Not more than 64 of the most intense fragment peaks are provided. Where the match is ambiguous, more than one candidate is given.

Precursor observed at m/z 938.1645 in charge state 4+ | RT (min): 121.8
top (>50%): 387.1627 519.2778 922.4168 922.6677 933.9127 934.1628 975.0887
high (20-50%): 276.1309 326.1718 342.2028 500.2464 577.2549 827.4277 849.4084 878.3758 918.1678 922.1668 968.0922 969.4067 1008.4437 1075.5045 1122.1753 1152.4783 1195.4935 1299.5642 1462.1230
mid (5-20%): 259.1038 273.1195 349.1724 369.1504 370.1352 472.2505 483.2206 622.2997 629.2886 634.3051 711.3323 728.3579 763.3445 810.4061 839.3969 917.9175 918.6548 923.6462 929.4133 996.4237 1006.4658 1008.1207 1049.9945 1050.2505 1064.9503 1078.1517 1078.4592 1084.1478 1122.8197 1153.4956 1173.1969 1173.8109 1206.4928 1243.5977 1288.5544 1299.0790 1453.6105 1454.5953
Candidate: NSGQIEVVPEVSVSSSHSSVSSC(mmts)LEM(ox)KDEDGLDSK with a sodium ion in place of a proton (+21.982 Da); the site is not settled, probability 0.90
Source protein: PHD finger protein 3 (PHF3, Q92576); Taxon: Homo sapiens; Observed mass: 3748.629 Da
Labelled peaks:
259.1038 b3
273.1195 int(SGQ)
342.2028 int(IEV)
349.1724 y3
369.1504 b4-H2O
370.1352 b4-NH3
387.1627 b4
472.2505 a5
483.2206 b5-NH3
500.2464 b5
519.2778 y5
577.2549 y10^2+
629.2886 b6
634.3051 y6
711.3323 b7-NH3
728.3579 b7
763.3445 y7
810.4061 b8-NH3
827.4277 b8
878.3758 y8
922.1668 parent-CH4SO^4+
922.4168 parent-CH4SO^4+ isotope
922.6677 parent-CH4SO^4+ 2nd isotope
933.9127 parent-NH3^4+
934.1628 parent-NH3^4+ isotope
975.0887 y27^3+
996.4237 y18^2+
1006.4658 y9
1064.9503 y19^2+
1075.5045 b10
1084.1478 y30^3+
1153.4956 y10
1195.4935 y22^2+
1243.5977 b12-H2O
1288.5544 y24^2+
1299.0790 b25^2+
1453.6105 y27-NH3^2+
1462.1230 y27^2+

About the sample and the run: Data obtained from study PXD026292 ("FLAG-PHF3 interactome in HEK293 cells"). Material from Homo sapiens was analysed. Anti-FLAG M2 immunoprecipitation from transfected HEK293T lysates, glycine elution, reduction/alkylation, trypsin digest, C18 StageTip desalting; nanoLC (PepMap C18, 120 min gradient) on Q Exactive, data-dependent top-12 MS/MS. The sample: strain: HEK293T; material: cells (anti-FLAG immunoprecipitate); time: 48 h after transfection. Proteolysis: trypsin. Fragment spectra were generated by HCD and measured on Q Exactive.